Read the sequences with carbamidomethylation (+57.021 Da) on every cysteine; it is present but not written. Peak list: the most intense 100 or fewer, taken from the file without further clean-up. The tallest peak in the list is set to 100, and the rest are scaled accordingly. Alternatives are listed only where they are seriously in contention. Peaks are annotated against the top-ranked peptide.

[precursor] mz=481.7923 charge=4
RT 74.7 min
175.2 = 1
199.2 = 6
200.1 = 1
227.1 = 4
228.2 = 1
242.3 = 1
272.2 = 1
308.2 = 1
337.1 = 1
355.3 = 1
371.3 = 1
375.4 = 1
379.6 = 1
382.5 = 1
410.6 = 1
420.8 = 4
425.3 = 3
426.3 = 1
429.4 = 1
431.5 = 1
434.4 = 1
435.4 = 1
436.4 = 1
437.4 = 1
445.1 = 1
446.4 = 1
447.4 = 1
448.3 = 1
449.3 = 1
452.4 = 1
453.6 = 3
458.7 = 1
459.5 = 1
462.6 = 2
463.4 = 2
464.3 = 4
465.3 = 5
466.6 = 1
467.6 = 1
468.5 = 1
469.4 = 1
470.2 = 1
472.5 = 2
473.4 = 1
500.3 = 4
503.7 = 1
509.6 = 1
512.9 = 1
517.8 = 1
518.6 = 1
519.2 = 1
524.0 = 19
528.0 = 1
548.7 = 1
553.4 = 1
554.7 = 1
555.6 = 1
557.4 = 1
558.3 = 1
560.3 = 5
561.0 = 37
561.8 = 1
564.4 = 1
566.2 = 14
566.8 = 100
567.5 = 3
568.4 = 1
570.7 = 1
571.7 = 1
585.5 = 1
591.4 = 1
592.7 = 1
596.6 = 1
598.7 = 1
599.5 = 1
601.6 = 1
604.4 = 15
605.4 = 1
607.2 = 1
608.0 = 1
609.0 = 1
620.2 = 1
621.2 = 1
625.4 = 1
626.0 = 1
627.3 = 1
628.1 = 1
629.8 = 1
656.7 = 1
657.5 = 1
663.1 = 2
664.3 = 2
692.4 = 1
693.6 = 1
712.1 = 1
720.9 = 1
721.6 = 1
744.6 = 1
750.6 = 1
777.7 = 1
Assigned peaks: y14+++ (524.0) | y15+++ (566.8) | y16+++ (604.4) | b2 (227.1) | y15-H2O+++ (561.0) | a2 (199.2)
Sequences that fit:
1. IIQALK(+8.01)DQADK(+8.01)VTLVSR(+10.01), 99%
Molecular formula: C65[13C]18H148N16[15N]8O26 | Matched intensity: 63% | Backbone bonds with an ion: 3 of 16 | Species: Staphylococcus aureus | Residues whose order the peaks leave open: A4-R17

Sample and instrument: Source organism: Staphylococcus aureus subsp. aureus str. Newman. Protein digestion was performed with trypsin. The fragmentation method was CID. Fragment masses are of low resolution, good to about 0.5 m/z.